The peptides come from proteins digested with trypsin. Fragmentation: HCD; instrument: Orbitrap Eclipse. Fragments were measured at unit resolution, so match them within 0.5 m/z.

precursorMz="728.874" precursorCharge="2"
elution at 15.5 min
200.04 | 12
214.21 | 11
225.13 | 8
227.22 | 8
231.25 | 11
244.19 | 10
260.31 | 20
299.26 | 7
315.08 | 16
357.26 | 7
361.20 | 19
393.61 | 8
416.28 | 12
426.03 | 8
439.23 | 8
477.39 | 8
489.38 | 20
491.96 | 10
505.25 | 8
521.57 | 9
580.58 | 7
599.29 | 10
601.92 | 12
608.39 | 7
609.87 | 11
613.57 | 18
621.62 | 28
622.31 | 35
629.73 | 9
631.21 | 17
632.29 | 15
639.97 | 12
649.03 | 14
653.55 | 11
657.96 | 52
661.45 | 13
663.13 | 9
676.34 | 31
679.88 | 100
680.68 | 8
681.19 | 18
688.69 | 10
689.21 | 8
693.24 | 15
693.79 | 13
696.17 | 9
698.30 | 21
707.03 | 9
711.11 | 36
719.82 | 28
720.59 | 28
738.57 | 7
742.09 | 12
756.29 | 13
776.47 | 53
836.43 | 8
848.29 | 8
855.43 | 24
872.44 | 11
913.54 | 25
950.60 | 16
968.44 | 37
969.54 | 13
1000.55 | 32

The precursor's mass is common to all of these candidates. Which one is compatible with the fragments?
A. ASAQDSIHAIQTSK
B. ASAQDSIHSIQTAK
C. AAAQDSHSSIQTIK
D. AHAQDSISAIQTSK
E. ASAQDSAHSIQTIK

AAAQDSHSSIQTIK, candidate C.

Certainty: confident
Peak identities: 214.21 = b3+, 260.31 = y2+, 361.20 = y3+, 439.23 = b5-H2O+, 489.38 = y4+, 622.31 = y11++, 657.96 = y12++, 681.19 = b7+, 719.82 = precursor-H2O++, 776.47 = y7+, 855.43 = b9+, 913.54 = y8+, 968.44 = b10+, 969.54 = b10+ 13C, 1000.55 = y9+